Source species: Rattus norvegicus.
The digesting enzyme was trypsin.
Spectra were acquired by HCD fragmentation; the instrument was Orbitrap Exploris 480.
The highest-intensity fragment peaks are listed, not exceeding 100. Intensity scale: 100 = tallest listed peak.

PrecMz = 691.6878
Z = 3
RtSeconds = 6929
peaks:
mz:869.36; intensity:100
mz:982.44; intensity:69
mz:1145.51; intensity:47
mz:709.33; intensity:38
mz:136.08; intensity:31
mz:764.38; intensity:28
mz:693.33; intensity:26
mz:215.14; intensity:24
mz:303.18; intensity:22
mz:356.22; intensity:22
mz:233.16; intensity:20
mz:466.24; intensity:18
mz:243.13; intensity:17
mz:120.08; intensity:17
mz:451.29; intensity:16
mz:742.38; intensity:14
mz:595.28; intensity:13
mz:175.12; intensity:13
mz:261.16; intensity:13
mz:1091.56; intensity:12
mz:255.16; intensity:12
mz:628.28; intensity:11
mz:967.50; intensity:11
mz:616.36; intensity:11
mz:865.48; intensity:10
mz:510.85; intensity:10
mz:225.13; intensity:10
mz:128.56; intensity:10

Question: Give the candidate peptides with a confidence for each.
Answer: ELLIFLAQYLC(cam)NEYQR (99%)

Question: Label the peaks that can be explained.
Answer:
y1 175.12
y2 303.18
y3 466.24
y4 595.28
y5 709.33
y6 869.36
y7 982.44
y8 1145.51
b2 243.13
b3 356.22
b5 616.36
y9-H2O++ 628.28
b2-H2O 225.13
b4-H2O 451.29
a2 215.14
internal IF-CO 233.16
internal IF 261.16
immonium F 120.08
immonium Y 136.08